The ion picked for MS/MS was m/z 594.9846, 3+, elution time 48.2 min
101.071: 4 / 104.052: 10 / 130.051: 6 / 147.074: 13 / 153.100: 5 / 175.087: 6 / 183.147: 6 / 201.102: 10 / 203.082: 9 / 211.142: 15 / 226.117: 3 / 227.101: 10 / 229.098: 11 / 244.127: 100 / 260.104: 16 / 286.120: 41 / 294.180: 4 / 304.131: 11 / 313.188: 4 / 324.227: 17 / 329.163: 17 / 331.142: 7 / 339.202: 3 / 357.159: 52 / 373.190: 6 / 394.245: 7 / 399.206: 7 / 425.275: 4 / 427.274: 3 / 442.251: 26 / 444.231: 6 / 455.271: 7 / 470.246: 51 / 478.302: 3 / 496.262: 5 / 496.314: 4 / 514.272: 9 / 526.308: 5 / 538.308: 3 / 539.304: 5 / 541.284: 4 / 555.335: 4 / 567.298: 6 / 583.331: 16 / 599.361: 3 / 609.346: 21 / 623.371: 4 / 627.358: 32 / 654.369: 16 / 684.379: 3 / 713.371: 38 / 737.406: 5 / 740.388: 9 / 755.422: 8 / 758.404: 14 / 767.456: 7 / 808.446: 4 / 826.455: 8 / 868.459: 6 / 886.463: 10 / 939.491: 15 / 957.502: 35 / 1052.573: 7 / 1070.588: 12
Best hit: MATPLLMQALPMGALPQ
Certainty: 0.99
Could also be: nothing close
Monoisotopic mass: 1781.9242 Da | Precursor mass error: +4.4 ppm | Share of listed intensity explained: 84% | Backbone bonds with an ion: 10 of 16 | Protein match: HLA class II histocompatibility antigen gamma chain (CD74, P04233) | Protein positions: 109-125 | Taxon: Homo sapiens | Precursor neutral mass: 1781.932 Da | Order taken from the database: M1-A2, P4-L5, P11-L15
Assigned peaks: 101.07 [Q immonium], 104.05 [M immonium], 130.05 [y1-NH3], 147.07 [y1], 175.09 [a2], 183.15 [PL-CO internal], 203.08 [b2], 211.14 [PL internal], 226.12 [y2-H2O], 227.10 [y2-NH3], 229.10 [PM internal], 244.13 [y2], 260.10 [MQ internal], 286.12 [b3-H2O], 304.13 [b3], 313.19 [QAL internal], 324.23 [PLL internal], 331.14 [MQA internal], 339.20 [y3-H2O], 357.16 [PMGA internal], 373.19 [LMQ internal], 399.21 [LPMG internal], 425.28 [TPLL internal], 444.23 [LMQA internal], 455.27 [PLLM internal], 470.25 [PMGAL internal], 496.26 [b5-H2O], 514.27 [b5], 567.30 [PMGALP internal], 583.33 [PLLMQ internal], 599.36 [a6], 609.35 [b6-H2O], 627.36 [b6], 654.37 [PLLMQA internal], 713.37 [y7], 740.39 [b7-H2O], 758.40 [b7], 826.46 [y8], 868.46 [b8-H2O], 886.46 [b8], 939.49 [b9-H2O], 957.50 [b9], 1052.57 [b10-H2O], 1070.59 [b10]

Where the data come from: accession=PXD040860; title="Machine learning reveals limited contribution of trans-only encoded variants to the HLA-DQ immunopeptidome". Species of origin: Homo sapiens. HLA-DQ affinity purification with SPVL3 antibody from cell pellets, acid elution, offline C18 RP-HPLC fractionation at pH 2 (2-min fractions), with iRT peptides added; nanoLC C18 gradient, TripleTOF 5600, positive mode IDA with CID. Conditions of this sample: run type: fraction series; strain: IHW09023; material: HLA-homozygous B lymphoblastoid cells; medium: RPMI with 15% fetal bovine serum and sodium pyruvate; extract: HLA-DQ-bound peptides (SPVL3 antibody affinity eluate); fraction: RP-HPLC fraction 27. The samples were not digested with a protease. Measured on TripleTOF 5600.